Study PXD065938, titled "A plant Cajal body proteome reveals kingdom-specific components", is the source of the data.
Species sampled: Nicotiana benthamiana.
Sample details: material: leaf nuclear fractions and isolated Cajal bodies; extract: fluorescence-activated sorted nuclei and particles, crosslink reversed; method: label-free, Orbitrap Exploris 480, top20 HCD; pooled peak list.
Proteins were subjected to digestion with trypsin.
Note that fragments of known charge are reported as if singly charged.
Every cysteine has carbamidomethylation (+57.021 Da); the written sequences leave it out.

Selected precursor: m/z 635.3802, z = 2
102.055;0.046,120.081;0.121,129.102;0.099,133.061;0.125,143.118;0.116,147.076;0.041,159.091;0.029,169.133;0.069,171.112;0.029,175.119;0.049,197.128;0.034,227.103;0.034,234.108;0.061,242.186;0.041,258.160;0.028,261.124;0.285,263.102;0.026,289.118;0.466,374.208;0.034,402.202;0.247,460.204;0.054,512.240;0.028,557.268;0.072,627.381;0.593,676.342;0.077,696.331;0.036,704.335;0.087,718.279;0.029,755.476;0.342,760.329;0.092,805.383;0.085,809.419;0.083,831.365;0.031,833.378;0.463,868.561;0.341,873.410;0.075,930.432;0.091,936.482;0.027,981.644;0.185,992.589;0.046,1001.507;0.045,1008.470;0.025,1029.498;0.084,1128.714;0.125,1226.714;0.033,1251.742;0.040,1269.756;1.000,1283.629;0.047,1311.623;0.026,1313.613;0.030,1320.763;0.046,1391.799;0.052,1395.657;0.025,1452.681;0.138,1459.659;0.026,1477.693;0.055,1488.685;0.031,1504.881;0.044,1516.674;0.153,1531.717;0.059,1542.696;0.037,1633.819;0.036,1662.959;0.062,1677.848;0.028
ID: [Delta:H(2)C(2)]-DFLLKPELLR
Certainty: medium
Neutral mass: 1268.746 Da
Assignments:
102.055;0.046 = Imm-E,120.081;0.121 = Imm-F,129.102;0.099 = ?,133.061;0.125 = ?,143.118;0.116 = ?,147.076;0.041 = ?,159.091;0.029 = ?,169.133;0.069 = ?,171.112;0.029 = ?,175.119;0.049 = y1,197.128;0.034 = ?,227.103;0.034 = ?,234.108;0.061 = ?,242.186;0.041 = ?,258.160;0.028 = ?,261.124;0.285 = a2,263.102;0.026 = ?,289.118;0.466 = b2,374.208;0.034 = a3,402.202;0.247 = b3,460.204;0.054 = ?,512.240;0.028 = ?,557.268;0.072 = ?,627.381;0.593 = y5,676.342;0.077 = ?,696.331;0.036 = ?,704.335;0.087 = ?,718.279;0.029 = ?,755.476;0.342 = y6,760.329;0.092 = ?,805.383;0.085 = ?,809.419;0.083 = ?,831.365;0.031 = ?,833.378;0.463 = ?,868.561;0.341 = y7,873.410;0.075 = ?,930.432;0.091 = ?,936.482;0.027 = ?,981.644;0.185 = y8,992.589;0.046 = ?,1001.507;0.045 = ?,1008.470;0.025 = ?,1029.498;0.084 = ?,1128.714;0.125 = y9,1226.714;0.033 = ?,1251.742;0.040 = ?,1269.756;1.000 = precursor,1283.629;0.047 = ?,1311.623;0.026 = ?,1313.613;0.030 = ?,1320.763;0.046 = ?,1391.799;0.052 = ?,1395.657;0.025 = ?,1452.681;0.138 = ?,1459.659;0.026 = ?,1477.693;0.055 = ?,1488.685;0.031 = ?,1504.881;0.044 = ?,1516.674;0.153 = ?,1531.717;0.059 = ?,1542.696;0.037 = ?,1633.819;0.036 = ?,1662.959;0.062 = ?,1677.848;0.028 = ?